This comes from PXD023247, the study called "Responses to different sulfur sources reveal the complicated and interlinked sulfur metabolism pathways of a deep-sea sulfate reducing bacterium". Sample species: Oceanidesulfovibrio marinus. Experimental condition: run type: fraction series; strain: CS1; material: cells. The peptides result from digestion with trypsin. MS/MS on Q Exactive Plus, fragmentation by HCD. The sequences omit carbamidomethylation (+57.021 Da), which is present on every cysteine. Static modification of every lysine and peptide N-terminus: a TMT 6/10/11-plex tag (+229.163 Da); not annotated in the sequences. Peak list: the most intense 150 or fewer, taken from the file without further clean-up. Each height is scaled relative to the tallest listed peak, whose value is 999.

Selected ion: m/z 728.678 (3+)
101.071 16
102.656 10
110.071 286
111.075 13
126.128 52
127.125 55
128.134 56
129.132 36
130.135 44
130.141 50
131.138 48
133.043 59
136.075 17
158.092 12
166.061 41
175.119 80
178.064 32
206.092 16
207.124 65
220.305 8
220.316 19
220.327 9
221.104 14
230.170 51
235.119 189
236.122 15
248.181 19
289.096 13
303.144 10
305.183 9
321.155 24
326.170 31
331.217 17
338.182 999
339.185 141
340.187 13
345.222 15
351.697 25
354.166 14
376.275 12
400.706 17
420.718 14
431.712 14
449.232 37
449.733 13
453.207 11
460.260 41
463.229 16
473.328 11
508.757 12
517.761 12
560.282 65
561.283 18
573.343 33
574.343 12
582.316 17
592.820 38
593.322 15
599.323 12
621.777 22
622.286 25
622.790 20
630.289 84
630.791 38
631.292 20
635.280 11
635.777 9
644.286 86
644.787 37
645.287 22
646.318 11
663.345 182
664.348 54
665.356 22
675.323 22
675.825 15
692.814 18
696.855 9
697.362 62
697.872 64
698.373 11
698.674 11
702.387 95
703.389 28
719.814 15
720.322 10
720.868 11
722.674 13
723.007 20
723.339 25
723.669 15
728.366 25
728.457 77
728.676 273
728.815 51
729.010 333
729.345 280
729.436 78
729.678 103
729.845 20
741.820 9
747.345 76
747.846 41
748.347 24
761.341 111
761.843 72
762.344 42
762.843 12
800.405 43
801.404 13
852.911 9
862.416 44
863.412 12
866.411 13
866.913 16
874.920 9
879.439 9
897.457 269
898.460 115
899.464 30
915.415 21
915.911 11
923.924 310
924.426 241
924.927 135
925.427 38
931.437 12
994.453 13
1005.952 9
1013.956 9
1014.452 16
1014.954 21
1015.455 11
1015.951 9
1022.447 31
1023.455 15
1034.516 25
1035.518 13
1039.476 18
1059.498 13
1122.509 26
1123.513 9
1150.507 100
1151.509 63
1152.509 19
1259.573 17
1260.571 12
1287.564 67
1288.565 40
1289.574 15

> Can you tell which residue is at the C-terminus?
That is arginine (R).

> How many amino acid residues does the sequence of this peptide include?
Its length is 15 residues.

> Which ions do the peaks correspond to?
338.182 -> y2 | 729.010 -> precursor(3+) M+1 | 923.924 -> b13(2+) | 110.071 -> immonium H | 729.345 -> precursor(3+) M+2 | 728.676 -> precursor(3+) | 897.457 -> y7 | 924.426 -> b13(2+) M+1 | 235.119 -> internal-HP | 663.345 -> y5 | 339.185 -> y2 M+1 | 924.927 -> b13(2+) M+2 | 898.460 -> y7 M+1 | 761.341 -> b10(2+) | 729.678 -> precursor(3+) M+3 | 1150.507 -> b7 | 702.387 -> b4 | 644.286 -> b8(2+) | 175.119 -> y1 | 761.843 -> b10(2+) M+1 | 1287.564 -> b8 | 207.124 -> internal-HP-CO | 560.282 -> internal-PHPLD | 1151.509 -> b7 M+1 | 133.043 -> immonium C(cam) | 128.134 -> tag reporter | 127.125 -> tag reporter | 664.348 -> y5 M+1 | 126.128 -> tag reporter | 230.170 -> whole tag | 130.141 -> tag reporter | 131.138 -> tag reporter | 130.135 -> tag reporter | 862.416 -> b5 | 800.405 -> y6 | 762.344 -> b10(2+) M+2 | 460.260 -> b2 | 1288.565 -> b8 M+1 | 925.427 -> b13(2+) M+3 | 644.787 -> b8(2+) M+1 | 449.232 -> y7(2+) | 129.132 -> tag reporter | 573.343 -> b3 | 1022.447 -> b6 | 326.170 -> internal-PLD | 899.464 -> y7 M+2 | 703.389 -> b4 M+1 | 1122.509 -> a7 | 723.339 -> precursor-NH3(3+) M+1 | 1034.516 -> y8 | 321.155 -> y2-NH3 | 665.356 -> y5 M+2 | 645.287 -> b8(2+) M+2 | 915.415 -> b13-NH3(2+) | 723.007 -> precursor-NH3(3+) | 1152.509 -> b7 M+2 | 692.814 -> b9(2+) | 561.283 -> internal-PHPLD M+1 | 1259.573 -> a8 | 331.217 -> b1 | 136.075 -> immonium Y | 400.706 -> y6(2+) | 463.229 -> internal-HPLD | 101.071 -> immonium Q | 866.913 -> b12(2+) M+1 | 1023.455 -> b6 M+1 | 236.122 -> internal-HP M+1 | 1289.574 -> b8 M+2 | 723.669 -> precursor-NH3(3+) M+2 | 449.733 -> y7(2+) M+1 | 289.096 -> internal-CQ | 866.411 -> b12(2+) | 801.404 -> y6 M+1 | 994.453 -> a6 | 111.075 -> immonium H M+1 | 340.187 -> y2 M+2 | 722.674 -> precursor-H2O(3+) | 1035.518 -> y8 M+1 | 508.757 -> y8-H2O(2+) | 1260.571 -> a8 M+1 | 158.092 -> y1-NH3 | 517.761 -> y8(2+) | 574.343 -> b3 M+1 | 762.843 -> b10(2+) M+3 | 863.412 -> b5 M+1 | 453.207 -> y3 | 646.318 -> y5-NH3 | 915.911 -> b13-NH3(2+) M+1 | 635.280 -> b8-H2O(2+) | 1123.513 -> a7 M+1 | 879.439 -> y7-H2O | 741.820 -> y11(2+) | 635.777 -> b8-H2O(2+) M+1

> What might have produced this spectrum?
TELECCQHPHPLDYR - 99%

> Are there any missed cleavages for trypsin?
Zero missed sites.

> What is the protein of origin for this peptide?
N-acyl homoserine lactonase family protein (DQK91_05165, A0A6P1ZP11), residues 118 to 132.